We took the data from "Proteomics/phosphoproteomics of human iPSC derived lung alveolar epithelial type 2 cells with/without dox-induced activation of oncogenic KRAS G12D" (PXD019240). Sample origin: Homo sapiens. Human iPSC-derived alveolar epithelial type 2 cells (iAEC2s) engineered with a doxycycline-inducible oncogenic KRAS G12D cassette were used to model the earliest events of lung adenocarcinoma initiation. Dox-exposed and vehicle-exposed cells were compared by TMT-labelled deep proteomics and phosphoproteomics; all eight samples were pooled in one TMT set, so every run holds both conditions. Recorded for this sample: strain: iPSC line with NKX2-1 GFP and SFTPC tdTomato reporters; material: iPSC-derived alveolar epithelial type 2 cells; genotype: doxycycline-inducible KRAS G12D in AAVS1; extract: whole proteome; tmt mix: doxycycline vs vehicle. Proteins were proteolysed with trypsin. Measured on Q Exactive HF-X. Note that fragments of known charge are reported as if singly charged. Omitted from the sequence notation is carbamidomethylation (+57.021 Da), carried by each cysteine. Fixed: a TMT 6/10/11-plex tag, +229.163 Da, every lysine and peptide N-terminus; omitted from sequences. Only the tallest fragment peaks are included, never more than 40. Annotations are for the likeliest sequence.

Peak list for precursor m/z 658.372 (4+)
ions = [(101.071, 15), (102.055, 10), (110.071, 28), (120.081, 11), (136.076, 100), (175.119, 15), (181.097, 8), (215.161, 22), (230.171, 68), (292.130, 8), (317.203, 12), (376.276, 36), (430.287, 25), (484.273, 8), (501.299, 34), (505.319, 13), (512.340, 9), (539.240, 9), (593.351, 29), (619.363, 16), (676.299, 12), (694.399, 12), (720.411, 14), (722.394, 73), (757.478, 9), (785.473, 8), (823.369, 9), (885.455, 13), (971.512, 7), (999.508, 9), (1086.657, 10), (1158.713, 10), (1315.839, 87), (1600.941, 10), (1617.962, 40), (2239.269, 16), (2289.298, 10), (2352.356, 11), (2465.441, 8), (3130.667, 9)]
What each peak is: 136.08 (immonium Y), 722.39 (b4+), 230.17 (tag ion), 1617.96 (y11+), 376.28 (y1+), 501.30 (y7-H2O++), 593.35 (b3+), 430.29 (b2+), 619.36 (y3+), 101.07 (immonium Q), 720.41 (y4+), 885.46 (b5+), 505.32 (y2+), 317.20 (b1+), 694.40 (a4+), 102.06 (immonium E), 1600.94 (y11-NH3+), 512.34 (internal-PGK), 292.13 (internal-YQ), 785.47 (internal-PGKSSV)
ID: SIYEYQPGKSSVLTNEK (confident, 99%)
Modifications: only the fixed ones
Monoisotopic mass: 2629.4572 Da
Intensity explained: 64%
Bonds covered: 10 of 16
From protein: Sorbin and SH3 domain-containing protein 1 (SORBS1, Q9BX66)
Protein positions: 534-550
Precursor neutral mass: 2629.459 Da
Residues the ladder does not order: P7-L13